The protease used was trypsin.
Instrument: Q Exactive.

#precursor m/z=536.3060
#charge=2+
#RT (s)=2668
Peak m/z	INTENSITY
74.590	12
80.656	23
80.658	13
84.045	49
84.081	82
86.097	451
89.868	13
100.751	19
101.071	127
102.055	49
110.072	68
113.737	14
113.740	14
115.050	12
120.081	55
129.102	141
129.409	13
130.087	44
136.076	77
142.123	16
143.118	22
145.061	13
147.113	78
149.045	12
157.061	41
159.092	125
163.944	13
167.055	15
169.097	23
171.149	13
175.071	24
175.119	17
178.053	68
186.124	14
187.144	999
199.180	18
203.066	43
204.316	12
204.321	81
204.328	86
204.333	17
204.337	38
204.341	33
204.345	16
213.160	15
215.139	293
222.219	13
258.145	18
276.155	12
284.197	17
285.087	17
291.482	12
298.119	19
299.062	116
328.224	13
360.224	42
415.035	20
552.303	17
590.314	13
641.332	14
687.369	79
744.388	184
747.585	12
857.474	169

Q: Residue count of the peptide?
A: It has 10 residues.

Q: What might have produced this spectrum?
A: {"TILGPTENVK": "high, 99%"}

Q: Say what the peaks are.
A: 84.045 [immonium E-18], 84.081 [immonium K-17], 86.097 [immonium L/I], 102.055 [immonium E], 129.102 [y1-18], 130.087 [y1-17], 147.113 [y1], 187.144 [a2], 215.139 [b2], 284.197 [internal-ILG], 328.224 [b3], 360.224 [y3], 590.314 [y5], 687.369 [y6], 744.388 [y7], 857.474 [y8]

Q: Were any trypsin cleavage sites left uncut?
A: No, none.

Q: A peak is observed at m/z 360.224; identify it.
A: It is y3 at m/z 360.224: the last 3 residues (NVK), charge 1+.